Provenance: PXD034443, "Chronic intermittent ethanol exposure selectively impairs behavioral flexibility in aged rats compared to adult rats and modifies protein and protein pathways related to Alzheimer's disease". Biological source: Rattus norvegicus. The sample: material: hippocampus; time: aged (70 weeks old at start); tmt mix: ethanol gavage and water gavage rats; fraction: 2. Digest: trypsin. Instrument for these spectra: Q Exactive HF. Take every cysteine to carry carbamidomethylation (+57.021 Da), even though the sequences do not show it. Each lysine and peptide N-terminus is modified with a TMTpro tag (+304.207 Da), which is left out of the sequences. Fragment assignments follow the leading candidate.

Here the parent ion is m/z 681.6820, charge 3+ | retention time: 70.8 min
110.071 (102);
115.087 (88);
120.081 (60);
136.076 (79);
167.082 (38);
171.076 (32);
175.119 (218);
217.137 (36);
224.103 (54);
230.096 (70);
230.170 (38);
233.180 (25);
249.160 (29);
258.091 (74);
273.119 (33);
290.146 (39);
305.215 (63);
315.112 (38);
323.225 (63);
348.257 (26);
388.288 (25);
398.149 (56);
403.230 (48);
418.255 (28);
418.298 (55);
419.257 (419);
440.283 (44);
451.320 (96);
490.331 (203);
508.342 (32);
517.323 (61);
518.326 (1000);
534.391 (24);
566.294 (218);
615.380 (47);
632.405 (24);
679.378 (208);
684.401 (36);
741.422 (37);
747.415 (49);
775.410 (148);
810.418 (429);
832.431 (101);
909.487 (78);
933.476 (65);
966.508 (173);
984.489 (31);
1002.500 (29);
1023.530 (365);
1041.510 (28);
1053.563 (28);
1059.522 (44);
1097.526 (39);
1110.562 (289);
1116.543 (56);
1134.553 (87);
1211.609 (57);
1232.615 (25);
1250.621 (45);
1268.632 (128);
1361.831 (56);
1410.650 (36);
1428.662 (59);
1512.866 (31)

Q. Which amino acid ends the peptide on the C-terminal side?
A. R (arginine).

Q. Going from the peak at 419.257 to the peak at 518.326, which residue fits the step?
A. The distance between the peaks is 99.069, which fits the residue mass of valine (V), 99.068.

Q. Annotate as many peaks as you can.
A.
136.076 immonium Y
175.119 y1
230.096 int PC-CO
258.091 int PC
273.119 y2-NH3
290.146 y2
305.215 intact tag
315.112 int PCG
403.230 y3
419.257 b1
490.331 a2
518.326 b2
566.294 y4
615.380 b3
679.378 y5
747.415 a4
775.410 b4
810.418 y6
832.431 b5
909.487 y7
933.476 b6
966.508 y8
1002.500 b7-H2O
1023.530 y9
1059.522 b8-H2O
1110.562 y10
1116.543 b9-H2O
1134.553 b9
1211.609 y11
1250.621 y12-H2O
1268.632 y12
1410.650 y13-H2O
1428.662 y13

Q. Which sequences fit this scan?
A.
  NVPCGTSGGVMIYIDR 99%

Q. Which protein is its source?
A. Erlin-1 (Erlin1, B1WBY7), residues 140 to 155.

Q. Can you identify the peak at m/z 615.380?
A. Peak m/z 615.380 -> b3: the first 3 residues (NVP), charge 1+.

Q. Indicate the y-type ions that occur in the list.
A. y1, y2, y3, y4, y5, y6, y7, y8, y9, y10, y11, y12 and y13.

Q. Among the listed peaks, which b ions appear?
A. b1, b2, b3, b4, b5, b6 and b9.